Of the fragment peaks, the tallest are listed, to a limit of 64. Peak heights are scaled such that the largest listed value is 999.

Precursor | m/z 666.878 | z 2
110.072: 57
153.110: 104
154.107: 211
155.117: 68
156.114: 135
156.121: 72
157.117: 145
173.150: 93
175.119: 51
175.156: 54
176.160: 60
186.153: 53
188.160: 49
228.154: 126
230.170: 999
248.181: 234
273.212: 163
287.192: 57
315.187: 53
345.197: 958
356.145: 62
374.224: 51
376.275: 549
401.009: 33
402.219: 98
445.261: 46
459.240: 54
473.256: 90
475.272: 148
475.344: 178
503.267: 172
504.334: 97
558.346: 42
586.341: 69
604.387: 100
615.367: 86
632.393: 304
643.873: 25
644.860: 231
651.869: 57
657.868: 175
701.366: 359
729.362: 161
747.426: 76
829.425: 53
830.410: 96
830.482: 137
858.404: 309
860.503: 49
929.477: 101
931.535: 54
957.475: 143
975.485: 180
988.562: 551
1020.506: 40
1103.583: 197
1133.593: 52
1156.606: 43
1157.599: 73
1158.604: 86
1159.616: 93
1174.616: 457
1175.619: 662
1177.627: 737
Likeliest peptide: (+229.16)-N(+0.98)GALDQQK(+229.16) (confidence 0.99)
Formula: C51[13C]8H99N13[15N]2O19
Intensity explained: 44%
From protein: Nucleoprotein TPR (Tpr, F1MA98)
Position in protein: 1584-1591
Stretches of unproven order: none
Fragment matches: 230.17 [tag ion] | 345.20 [b1] | 374.22 [a2] | 376.28 [y1] | 402.22 [b2] | 445.26 [a3] | 473.26 [b3] | 504.33 [y2] | 558.35 [a4] | 586.34 [b4] | 615.37 [y3-17] | 632.39 [y3] | 657.87 [precursor-18(2+)] | 701.37 [b5] | 747.43 [y4] | 829.43 [b6] | 860.50 [y5] | 931.54 [y6] | 957.48 [b7] | 988.56 [y7]

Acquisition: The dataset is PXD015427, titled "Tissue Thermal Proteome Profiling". The sample was prepared from Rattus norvegicus. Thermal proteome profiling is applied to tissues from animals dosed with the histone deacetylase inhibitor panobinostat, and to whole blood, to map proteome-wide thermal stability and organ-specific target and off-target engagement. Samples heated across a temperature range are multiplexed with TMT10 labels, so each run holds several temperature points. For digestion, trypsin was used. Spectra were recorded on Q Exactive using HCD fragmentation.